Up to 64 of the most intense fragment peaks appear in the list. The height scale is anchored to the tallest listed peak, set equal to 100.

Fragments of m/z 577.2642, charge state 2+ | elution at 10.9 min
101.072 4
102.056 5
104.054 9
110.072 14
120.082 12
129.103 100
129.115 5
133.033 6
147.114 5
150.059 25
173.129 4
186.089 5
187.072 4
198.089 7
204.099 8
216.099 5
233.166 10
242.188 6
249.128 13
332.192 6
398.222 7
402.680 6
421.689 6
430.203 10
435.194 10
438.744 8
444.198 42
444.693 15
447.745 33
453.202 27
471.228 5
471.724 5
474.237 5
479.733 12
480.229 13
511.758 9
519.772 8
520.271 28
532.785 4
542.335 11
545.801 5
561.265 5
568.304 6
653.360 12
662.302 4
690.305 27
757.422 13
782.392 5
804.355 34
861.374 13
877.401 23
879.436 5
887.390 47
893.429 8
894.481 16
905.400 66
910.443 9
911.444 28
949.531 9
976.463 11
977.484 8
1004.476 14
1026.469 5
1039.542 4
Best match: SRETSENTVM
Reliability: very strong, 99%
Chemical formula: C44H76N14O20S
Monoisotopic mass: 1152.5081 Da
Mass error: +5.0 ppm
Matched intensity: 41%
Source protein: UPF0297 protein SAMN02745219_02281 (SAMN02745219_02281, A0A1M6ICZ7)
Neutral mass: 1152.514 Da
Cleavage: one end was not made by the enzyme
Residues whose order the peaks leave open: S1-T4
Peak labels:
101.072 4 none
102.056 5 immonium E
104.054 9 immonium M
110.072 14 none
120.082 12 none
129.103 100 none
129.115 5 immonium R
133.033 6 none
147.114 5 none
150.059 25 y1
173.129 4 none
186.089 5 none
187.072 4 none
198.089 7 none
204.099 8 none
216.099 5 none
233.166 10 none
242.188 6 none
249.128 13 y2
332.192 6 none
398.222 7 none
402.680 6 b7++
421.689 6 none
430.203 10 none
435.194 10 none
438.744 8 none
444.198 42 b8-H2O++
444.693 15 b8-NH3++
447.745 33 none
453.202 27 b8++
471.228 5 none
471.724 5 none
474.237 5 b4
479.733 12 none
480.229 13 none
511.758 9 none
519.772 8 none
520.271 28 none
532.785 4 none
542.335 11 none
545.801 5 none
561.265 5 b5
568.304 6 none
653.360 12 none
662.302 4 none
690.305 27 b6
757.422 13 none
782.392 5 none
804.355 34 b7
861.374 13 none
877.401 23 a8
879.436 5 none
887.390 47 b8-H2O
893.429 8 none
894.481 16 none
905.400 66 b8
910.443 9 none
911.444 28 none
949.531 9 none
976.463 11 none
977.484 8 none
1004.476 14 b9
1026.469 5 none
1039.542 4 none

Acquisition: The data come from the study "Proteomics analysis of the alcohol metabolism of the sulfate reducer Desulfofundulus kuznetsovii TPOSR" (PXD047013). This one is from Desulfofundulus sp. TPOSR. Conditions of this sample: strain: TPOSR (DSM 110707); genome: GCF_011393055.1; material: cells; treatment: methanol (20 mM) as electron donor; time: mid-exponential phase. Proteolytic enzyme: trypsin. MS instrument: Orbitrap Exploris 480 | fragmentation: HCD.